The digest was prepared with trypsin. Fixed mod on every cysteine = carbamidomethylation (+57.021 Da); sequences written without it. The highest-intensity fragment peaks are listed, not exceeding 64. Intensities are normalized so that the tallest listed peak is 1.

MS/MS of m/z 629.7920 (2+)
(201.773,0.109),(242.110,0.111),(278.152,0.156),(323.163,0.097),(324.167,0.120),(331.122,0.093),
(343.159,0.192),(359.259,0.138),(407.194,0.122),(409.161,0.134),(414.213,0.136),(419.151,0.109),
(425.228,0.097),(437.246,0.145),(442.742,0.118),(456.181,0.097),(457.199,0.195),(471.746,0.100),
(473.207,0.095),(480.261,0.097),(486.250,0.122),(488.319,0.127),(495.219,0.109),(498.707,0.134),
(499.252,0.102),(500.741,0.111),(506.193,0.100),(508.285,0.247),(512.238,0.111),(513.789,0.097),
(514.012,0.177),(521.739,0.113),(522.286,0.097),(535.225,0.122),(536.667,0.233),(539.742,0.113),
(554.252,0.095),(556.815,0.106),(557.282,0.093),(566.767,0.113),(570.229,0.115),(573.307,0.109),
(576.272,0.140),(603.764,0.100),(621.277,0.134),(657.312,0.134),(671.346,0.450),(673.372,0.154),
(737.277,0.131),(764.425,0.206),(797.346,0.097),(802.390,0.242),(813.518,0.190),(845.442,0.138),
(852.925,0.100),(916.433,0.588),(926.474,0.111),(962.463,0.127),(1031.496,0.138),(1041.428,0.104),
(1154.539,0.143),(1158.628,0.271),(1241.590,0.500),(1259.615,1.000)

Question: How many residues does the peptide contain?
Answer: Its length is 11 residues.

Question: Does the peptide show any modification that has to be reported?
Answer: No modification to report.

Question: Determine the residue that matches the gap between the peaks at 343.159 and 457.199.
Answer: The gap comes to 114.040. The residue that fits is asparagine (N), residue mass 114.043.

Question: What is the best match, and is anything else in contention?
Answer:
- DLNNMYLAHPA | 98%

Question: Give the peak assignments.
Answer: 324.17 -> y3+, 343.16 -> b3+, 457.20 -> b4+, 508.29 -> y5+, 570.23 -> b5-H2O+, 576.27 -> b10-H2O++, 621.28 -> prec-NH3++, 671.35 -> y6+, 802.39 -> y7+, 916.43 -> y8+

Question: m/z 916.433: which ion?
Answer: It is y8+ at m/z 916.433: the last 8 residues (NMYLAHPA), charge 1+.